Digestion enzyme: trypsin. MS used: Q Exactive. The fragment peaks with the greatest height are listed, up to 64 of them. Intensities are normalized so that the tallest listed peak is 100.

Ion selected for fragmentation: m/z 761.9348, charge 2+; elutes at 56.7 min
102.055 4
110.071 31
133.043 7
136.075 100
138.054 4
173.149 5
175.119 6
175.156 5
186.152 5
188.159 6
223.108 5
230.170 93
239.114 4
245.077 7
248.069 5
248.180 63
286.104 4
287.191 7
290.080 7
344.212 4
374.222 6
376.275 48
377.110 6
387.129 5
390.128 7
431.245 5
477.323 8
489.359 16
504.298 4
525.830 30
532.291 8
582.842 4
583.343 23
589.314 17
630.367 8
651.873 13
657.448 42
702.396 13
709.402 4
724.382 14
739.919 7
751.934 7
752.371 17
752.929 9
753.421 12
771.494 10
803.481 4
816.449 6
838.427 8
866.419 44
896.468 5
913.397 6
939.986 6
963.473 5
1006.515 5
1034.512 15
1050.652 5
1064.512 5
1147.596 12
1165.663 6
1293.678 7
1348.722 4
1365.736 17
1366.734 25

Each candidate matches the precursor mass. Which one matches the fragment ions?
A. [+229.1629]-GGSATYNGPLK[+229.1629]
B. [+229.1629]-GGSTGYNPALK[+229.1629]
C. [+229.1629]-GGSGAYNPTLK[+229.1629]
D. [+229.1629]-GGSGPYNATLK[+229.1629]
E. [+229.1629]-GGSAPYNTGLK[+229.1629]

B ([+229.1629]-GGSTGYNPALK[+229.1629]).

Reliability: high, 99%
Assigned peaks:
136.08	imm(Y)
230.17	tag ion
376.28	y(1)
866.42	b(7)
657.45	y(4)
752.37	b(6)
589.31	b(5)
489.36	y(2)
1034.51	b(9)
724.38	a(6)
1147.60	b(10)
753.42	p-NH3++
771.49	y(5)
752.93	p-H2O++
532.29	b(4)
838.43	a(7)
287.19	b(1)
1006.52	a(9)
963.47	b(8)
431.25	b(3)
344.21	b(2)
504.30	a(4)